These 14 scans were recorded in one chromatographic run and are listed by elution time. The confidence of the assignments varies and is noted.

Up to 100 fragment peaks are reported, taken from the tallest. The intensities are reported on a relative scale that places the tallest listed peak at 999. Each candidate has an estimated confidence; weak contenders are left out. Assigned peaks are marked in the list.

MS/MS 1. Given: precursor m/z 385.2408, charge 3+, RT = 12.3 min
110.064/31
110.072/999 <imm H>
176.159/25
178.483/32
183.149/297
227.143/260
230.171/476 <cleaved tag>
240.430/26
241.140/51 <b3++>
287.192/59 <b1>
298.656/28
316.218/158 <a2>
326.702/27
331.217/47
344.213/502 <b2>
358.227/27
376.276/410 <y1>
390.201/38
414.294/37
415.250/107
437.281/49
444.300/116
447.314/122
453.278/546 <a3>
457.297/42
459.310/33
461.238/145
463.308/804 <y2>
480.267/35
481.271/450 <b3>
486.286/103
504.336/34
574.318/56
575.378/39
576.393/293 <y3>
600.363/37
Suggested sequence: [+229.1629]-GGHPLSK[+229.1629] [80%]

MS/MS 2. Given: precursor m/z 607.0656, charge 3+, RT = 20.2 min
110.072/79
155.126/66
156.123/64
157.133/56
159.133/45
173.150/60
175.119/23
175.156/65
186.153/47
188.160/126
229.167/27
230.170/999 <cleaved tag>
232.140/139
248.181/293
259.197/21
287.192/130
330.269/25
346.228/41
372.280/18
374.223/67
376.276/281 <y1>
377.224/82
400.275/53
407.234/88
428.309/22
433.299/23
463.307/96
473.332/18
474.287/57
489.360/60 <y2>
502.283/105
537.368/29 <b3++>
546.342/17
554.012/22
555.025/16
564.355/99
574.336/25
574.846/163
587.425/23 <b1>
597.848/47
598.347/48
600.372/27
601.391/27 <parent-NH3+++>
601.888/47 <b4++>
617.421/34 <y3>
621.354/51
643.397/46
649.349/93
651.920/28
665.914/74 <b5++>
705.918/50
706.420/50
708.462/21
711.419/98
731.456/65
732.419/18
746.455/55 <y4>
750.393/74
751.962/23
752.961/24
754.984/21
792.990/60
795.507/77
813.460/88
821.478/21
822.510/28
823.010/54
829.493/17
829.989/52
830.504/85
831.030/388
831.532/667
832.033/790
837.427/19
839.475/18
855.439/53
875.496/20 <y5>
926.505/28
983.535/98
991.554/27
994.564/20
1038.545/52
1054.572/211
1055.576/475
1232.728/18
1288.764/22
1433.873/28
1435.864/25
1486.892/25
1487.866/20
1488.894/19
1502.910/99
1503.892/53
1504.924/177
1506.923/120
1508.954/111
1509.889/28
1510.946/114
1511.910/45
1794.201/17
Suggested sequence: [+229.1629]-K[+229.1629]K[+229.1629]EEQLK[+229.1629] [90%]
Modified residues: a TMT 6/10/11-plex tag on the N-terminus, a TMT 6/10/11-plex tag on K1, a TMT 6/10/11-plex tag on K2 and a TMT 6/10/11-plex tag on K7
Explained intensity: 18%
Order taken from the database: none

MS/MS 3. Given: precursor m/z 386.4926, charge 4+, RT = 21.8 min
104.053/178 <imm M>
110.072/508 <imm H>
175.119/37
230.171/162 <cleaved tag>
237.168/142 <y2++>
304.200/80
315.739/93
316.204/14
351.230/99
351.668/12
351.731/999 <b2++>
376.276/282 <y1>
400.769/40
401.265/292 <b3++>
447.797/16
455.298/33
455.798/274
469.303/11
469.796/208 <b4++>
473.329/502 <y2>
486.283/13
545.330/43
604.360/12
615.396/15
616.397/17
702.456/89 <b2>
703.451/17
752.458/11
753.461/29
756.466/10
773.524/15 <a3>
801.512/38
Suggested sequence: [+229.1629]-K[+229.1629]DVHMPK[+229.1629] as its M+1 isotope [85%]
Modified residues: a TMT 6/10/11-plex tag on the N-terminus, a TMT 6/10/11-plex tag on K1 and a TMT 6/10/11-plex tag on K7
Explained intensity: 79%
Order taken from the database: K1-D2

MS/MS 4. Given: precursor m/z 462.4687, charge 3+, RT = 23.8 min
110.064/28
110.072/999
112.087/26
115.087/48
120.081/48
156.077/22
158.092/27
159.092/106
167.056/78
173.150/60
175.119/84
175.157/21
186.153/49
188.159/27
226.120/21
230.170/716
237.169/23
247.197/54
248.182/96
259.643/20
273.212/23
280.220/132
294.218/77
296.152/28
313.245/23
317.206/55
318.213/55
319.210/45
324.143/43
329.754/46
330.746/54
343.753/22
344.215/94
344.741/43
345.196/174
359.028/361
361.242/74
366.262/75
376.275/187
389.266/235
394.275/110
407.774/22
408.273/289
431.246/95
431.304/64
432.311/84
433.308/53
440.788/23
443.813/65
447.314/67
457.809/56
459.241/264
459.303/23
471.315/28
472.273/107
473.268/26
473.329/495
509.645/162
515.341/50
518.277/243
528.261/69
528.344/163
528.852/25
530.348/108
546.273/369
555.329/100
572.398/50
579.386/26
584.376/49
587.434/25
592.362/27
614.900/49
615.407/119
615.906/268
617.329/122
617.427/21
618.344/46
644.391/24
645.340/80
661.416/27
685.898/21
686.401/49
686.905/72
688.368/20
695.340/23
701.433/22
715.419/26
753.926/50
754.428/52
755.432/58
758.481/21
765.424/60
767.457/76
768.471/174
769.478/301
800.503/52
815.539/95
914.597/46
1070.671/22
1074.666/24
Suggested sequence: unidentified

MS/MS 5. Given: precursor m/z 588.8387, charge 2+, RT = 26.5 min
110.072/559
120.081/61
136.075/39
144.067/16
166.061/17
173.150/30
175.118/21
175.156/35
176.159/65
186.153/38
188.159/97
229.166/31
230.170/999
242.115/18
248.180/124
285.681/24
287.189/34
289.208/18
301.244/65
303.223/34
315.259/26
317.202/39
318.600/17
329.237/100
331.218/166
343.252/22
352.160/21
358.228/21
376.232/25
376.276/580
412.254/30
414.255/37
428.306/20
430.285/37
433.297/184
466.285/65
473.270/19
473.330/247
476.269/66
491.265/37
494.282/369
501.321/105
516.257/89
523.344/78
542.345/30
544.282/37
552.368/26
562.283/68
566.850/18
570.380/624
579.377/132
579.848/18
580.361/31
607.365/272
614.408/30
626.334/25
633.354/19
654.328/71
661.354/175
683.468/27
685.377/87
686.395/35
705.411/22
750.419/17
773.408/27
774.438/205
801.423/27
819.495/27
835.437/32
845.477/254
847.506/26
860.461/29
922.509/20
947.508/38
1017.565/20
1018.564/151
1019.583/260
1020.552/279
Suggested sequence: unidentified

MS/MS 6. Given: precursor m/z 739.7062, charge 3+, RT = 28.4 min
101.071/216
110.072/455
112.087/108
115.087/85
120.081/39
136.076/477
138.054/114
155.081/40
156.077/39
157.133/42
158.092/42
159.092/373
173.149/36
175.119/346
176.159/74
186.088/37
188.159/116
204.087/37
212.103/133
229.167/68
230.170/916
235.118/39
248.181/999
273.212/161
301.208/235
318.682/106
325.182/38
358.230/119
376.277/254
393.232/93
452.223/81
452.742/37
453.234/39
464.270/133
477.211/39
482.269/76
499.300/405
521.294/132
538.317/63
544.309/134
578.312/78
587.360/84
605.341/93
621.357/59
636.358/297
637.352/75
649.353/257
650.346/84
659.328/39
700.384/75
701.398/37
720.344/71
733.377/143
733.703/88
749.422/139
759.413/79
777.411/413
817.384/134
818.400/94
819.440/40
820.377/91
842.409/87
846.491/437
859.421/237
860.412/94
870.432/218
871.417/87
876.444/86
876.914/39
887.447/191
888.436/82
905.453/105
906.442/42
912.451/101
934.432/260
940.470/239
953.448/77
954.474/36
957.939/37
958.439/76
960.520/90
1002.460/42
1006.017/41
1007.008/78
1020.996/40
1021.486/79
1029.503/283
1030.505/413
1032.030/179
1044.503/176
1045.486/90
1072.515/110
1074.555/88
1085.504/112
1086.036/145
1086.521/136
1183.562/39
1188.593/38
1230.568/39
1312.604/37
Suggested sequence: unidentified

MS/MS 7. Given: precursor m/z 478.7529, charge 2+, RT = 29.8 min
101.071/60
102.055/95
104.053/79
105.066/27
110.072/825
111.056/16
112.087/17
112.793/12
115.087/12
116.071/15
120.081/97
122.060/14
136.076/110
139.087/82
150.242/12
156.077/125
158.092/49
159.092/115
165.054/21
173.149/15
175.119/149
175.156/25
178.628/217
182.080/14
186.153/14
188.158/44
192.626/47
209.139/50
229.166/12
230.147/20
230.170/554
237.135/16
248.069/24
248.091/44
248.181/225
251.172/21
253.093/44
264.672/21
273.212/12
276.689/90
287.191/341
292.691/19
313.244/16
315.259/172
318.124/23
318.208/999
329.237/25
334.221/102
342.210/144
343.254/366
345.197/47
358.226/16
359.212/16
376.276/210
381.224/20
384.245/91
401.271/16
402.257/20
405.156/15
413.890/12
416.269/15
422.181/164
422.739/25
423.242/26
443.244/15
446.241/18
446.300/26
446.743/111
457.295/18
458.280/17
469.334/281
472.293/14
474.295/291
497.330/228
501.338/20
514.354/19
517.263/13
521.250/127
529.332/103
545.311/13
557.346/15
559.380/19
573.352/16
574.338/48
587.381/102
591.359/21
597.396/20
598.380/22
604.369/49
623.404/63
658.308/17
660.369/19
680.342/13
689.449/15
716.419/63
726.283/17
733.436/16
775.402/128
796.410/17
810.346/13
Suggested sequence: none found

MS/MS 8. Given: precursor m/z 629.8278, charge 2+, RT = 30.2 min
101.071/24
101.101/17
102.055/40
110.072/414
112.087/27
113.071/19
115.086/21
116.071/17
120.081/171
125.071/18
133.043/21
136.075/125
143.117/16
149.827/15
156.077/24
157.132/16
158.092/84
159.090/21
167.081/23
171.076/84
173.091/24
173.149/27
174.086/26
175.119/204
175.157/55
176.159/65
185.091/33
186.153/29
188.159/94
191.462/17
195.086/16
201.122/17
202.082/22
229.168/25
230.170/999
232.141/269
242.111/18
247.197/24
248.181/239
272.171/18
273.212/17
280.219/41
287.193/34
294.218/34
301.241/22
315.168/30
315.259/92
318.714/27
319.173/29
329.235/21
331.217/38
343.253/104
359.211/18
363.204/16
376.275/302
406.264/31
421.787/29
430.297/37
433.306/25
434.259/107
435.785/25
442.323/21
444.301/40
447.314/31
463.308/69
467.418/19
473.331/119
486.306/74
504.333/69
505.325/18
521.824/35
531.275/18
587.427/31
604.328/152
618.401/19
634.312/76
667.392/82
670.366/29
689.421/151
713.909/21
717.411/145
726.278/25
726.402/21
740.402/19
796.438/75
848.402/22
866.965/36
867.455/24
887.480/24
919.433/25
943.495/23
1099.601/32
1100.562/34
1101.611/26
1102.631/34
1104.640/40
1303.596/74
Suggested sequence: no reliable match

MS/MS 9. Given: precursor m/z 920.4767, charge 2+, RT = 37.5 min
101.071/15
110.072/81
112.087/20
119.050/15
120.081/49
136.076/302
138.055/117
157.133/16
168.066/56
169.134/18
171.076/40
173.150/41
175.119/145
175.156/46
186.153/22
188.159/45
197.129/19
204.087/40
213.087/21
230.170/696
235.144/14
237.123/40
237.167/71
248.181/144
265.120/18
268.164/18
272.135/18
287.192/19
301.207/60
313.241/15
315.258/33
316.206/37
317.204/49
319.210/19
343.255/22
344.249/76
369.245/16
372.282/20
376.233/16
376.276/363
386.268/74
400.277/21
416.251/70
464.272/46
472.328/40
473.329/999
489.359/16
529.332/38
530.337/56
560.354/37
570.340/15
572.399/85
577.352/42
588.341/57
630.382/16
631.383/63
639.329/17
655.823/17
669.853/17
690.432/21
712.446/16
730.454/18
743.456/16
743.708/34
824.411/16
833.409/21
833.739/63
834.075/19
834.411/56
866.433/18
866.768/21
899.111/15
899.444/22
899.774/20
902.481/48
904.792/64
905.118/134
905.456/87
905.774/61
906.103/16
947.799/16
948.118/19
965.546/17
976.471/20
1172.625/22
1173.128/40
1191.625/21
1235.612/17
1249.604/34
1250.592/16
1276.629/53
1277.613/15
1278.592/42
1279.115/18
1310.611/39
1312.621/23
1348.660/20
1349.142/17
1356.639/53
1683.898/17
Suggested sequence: none found

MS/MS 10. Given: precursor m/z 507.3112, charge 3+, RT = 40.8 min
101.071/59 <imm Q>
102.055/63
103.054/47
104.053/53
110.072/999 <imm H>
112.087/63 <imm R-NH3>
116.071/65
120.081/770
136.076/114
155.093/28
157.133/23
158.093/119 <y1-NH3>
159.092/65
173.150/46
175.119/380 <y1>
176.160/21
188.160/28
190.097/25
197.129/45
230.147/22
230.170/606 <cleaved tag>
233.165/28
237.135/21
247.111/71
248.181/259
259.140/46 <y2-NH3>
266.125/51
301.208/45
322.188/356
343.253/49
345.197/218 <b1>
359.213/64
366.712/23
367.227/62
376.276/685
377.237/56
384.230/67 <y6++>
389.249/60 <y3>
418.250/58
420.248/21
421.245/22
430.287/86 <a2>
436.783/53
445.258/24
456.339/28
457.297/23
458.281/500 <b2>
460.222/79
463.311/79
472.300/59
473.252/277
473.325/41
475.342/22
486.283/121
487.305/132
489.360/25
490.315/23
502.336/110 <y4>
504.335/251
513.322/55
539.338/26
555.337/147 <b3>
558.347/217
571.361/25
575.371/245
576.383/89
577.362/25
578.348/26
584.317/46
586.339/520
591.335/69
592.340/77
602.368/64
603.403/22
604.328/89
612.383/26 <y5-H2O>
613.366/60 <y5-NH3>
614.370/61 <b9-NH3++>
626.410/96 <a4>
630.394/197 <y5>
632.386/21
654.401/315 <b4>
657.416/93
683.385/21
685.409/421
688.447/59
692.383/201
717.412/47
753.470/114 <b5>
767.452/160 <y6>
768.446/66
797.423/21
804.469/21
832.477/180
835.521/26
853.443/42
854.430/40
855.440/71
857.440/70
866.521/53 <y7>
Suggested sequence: [+229.1629]-DIPVVHQLLTR [98%]
Modified residues: a TMT 6/10/11-plex tag on the N-terminus
Explained intensity: 38%
Order taken from the database: L9-T10

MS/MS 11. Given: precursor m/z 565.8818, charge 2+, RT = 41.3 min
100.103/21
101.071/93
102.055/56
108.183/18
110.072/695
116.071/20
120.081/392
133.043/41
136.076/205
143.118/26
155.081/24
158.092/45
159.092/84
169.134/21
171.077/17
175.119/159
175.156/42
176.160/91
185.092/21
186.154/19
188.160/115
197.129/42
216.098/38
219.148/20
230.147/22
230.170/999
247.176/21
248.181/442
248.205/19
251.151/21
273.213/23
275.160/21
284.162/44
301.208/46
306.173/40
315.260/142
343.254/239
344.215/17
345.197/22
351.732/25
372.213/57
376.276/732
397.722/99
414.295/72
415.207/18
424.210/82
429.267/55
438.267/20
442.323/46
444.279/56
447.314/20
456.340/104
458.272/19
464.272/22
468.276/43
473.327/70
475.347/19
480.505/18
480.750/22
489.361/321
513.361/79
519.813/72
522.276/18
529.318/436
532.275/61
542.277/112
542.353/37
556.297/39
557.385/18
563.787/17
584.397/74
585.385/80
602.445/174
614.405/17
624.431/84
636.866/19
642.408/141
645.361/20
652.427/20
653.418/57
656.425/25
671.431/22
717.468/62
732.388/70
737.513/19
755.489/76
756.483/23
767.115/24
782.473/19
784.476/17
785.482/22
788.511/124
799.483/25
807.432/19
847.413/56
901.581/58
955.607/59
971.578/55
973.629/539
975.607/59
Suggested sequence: no reliable match

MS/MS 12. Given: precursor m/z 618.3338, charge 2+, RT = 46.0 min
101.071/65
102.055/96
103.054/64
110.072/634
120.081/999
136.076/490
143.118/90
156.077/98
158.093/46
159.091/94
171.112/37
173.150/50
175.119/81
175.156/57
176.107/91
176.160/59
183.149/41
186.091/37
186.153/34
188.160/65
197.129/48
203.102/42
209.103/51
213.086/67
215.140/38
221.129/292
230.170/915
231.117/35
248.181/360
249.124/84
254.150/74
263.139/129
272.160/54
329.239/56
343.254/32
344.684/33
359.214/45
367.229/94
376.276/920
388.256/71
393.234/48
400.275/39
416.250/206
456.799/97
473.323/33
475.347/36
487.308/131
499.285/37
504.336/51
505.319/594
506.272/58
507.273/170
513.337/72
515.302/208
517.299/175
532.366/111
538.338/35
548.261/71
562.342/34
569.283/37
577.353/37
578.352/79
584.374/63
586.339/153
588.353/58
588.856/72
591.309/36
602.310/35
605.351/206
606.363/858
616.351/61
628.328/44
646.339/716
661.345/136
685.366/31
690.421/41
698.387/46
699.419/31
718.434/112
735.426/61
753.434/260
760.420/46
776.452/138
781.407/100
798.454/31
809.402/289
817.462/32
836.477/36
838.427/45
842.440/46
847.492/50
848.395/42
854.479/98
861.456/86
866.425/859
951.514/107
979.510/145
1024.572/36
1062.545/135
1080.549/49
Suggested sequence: no confident match

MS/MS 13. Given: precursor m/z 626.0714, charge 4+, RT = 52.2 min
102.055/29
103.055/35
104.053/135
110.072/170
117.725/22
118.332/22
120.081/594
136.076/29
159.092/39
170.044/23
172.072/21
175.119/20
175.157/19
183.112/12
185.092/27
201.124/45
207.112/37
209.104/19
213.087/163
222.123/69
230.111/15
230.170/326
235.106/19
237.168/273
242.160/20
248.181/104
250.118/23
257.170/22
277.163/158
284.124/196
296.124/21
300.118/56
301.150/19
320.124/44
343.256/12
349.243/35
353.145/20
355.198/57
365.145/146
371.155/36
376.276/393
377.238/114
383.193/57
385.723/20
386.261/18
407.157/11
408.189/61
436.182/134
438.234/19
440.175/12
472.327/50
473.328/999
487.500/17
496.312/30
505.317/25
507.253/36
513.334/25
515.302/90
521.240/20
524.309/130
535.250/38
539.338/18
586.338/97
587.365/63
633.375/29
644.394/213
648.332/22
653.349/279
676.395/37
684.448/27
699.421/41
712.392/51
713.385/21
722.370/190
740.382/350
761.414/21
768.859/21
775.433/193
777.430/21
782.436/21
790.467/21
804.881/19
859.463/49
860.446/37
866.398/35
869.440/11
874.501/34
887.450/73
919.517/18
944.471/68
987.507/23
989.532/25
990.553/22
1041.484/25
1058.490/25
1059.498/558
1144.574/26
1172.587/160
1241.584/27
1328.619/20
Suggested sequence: no confident match

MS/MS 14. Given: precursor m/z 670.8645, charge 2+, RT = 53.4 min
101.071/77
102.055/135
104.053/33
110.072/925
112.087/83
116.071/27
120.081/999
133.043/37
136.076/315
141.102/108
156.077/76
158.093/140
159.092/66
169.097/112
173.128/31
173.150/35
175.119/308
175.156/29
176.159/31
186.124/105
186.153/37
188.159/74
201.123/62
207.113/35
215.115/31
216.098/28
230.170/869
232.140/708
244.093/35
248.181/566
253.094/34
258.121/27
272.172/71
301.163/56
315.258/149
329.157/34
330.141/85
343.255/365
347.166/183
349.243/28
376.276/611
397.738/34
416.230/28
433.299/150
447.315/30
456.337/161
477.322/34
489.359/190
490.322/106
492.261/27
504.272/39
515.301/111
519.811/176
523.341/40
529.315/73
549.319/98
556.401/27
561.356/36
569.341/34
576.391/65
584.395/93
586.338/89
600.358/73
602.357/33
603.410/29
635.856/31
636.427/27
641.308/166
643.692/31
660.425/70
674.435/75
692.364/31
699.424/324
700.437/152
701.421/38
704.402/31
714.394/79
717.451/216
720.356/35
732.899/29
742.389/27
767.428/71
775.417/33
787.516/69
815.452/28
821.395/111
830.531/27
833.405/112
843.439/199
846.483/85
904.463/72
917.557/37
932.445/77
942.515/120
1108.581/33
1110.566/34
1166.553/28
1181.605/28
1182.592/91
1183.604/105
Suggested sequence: not identified

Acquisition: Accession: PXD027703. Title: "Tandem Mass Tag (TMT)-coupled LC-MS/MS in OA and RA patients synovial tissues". The sample was prepared from Homo sapiens. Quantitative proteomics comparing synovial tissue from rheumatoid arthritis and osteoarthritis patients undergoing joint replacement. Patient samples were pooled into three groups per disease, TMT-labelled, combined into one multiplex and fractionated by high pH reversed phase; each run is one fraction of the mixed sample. The sample: run type: fraction series; material: synovial tissue; mixed groups: rheumatoid arthritis pools and osteoarthritis pools; extract: high pH reversed-phase peptide fraction. The proteins were cleaved with trypsin. Instrument: Q Exactive; fragmentation: HCD.